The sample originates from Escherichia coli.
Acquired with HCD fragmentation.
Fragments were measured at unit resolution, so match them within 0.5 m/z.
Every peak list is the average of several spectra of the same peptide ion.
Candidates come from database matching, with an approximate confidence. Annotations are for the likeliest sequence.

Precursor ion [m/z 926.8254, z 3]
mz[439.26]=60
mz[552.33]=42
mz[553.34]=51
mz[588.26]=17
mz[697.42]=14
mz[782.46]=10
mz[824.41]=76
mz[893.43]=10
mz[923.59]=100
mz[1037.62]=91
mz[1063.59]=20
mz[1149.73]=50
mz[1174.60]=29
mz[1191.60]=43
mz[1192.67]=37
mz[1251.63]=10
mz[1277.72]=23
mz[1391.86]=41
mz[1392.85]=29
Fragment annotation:
1149.73: y11+
1277.72: y12+
1391.86: y13+
1063.59: b10+
1191.60: b11+
588.26: b5-NH3+
1174.60: b11-NH3+
1192.67: b11+ 13C
1392.85: y13+ 13C
First choice: LVTYQTDANGQPVNQIL[+6.0201]VEAATDIAK [60%]